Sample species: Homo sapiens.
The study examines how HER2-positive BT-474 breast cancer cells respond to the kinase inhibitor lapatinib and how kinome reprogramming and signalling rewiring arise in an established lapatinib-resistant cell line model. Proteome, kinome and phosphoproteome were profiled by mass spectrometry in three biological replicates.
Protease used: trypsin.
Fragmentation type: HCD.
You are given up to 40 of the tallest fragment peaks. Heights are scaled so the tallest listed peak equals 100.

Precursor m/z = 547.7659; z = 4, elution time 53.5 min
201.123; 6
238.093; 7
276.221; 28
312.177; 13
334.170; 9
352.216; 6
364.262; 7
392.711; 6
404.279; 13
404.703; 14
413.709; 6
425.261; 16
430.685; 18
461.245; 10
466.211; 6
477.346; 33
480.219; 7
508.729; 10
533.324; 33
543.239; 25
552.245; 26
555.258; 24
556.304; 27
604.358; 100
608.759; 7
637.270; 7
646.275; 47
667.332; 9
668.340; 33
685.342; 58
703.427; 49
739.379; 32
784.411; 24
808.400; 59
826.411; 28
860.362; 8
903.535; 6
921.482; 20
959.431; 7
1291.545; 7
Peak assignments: 238.09 = b2 | 312.18 = y2 | 334.17 = y5-18^2 | 392.71 = y6^2 | 425.26 = y3 | 430.69 = b7^2 | 480.22 = b8^2 | 508.73 = b9^2 | 543.24 = b10-18^2 | 552.25 = b10^2 | 556.30 = y4 | 608.76 = b11-18^2 | 637.27 = b12-18^2 | 646.28 = b12^2 | 667.33 = y5-18 | 685.34 = y5 | 784.41 = y6 | 860.36 = b7 | 959.43 = b8 | 1291.55 = b12
Ranked matches:
  (carb)-GHLDHEQVGSMGLVEMLHR [confident, 99%]
Elemental formula: C91H146N30O29S2; Mass error: +1.4 ppm; Explained intensity: 40%; Backbone bonds with an ion: 11 of 18; Protein's organism: Homo sapiens